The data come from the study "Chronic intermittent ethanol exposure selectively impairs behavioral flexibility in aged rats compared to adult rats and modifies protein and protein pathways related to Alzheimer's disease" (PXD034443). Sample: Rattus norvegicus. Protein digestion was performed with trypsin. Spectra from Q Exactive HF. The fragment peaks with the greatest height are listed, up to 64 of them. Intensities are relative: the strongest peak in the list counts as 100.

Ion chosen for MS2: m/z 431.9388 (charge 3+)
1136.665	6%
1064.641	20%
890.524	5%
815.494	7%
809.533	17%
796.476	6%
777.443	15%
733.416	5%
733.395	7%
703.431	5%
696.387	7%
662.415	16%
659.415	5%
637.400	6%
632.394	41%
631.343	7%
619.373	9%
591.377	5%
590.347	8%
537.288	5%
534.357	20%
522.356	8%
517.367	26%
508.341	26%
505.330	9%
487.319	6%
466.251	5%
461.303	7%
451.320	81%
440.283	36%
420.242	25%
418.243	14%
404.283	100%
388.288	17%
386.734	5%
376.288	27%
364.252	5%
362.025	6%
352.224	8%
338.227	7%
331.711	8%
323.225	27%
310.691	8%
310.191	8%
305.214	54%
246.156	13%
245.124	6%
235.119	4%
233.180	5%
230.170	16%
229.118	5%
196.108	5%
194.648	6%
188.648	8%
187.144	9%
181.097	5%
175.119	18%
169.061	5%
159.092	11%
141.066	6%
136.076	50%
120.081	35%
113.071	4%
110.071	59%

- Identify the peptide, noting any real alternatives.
  1. [+304.2071]-VIDAT[-18.0106]GK[+304.2071], 90%

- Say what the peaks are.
  intact tag 305.214, y4^2 331.711, a1 376.288, b1 404.283, y1 451.320, y2 508.341, b2 517.367, y3 591.377, b3 632.394, y4 662.415, b4 703.431, y5 777.443, y6 890.524

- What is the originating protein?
  Dihydropyrimidinase-related protein 5 (Dpysl5, Q9JHU0), residues 50 to 56.

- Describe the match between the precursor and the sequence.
  A theoretical m/z of 431.9389 puts the error at -0.3 ppm.

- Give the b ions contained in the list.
  b1, b2, b3 and b4.